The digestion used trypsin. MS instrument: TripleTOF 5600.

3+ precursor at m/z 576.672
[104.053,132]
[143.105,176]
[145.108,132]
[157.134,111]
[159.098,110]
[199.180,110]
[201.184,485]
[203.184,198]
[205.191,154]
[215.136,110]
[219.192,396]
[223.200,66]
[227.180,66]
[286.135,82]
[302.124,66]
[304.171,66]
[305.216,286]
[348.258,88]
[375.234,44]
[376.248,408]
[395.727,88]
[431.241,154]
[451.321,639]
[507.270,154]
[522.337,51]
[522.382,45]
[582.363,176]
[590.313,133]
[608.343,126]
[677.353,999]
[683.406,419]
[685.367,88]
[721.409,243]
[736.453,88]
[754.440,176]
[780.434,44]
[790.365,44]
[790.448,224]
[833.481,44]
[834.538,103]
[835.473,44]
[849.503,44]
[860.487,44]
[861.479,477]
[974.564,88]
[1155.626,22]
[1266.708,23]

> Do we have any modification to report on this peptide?
Yes, the peptide bears an iTRAQ 8-plex tag on the N-terminus and an iTRAQ 8-plex tag on K10.

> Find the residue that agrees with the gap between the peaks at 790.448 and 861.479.
The difference is 71.031, which corresponds to alanine (A), residue mass 71.037.

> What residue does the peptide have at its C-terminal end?
The residue is lysine (K).

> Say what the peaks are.
104.053 = imm. M | 305.216 = cleaved tag | 348.258 = a1 | 376.248 = b1 | 451.321 = y1 | 582.363 = y2 | 677.353 = b3 | 683.406 = y3 | 754.440 = y4 | 790.448 = b4 | 833.481 = a5 | 849.503 = y5-H2O | 861.479 = b5 | 974.564 = b6

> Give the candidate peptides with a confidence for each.
(itraq8)-AWDIAIATMK(itraq8)
Reliability: 0.99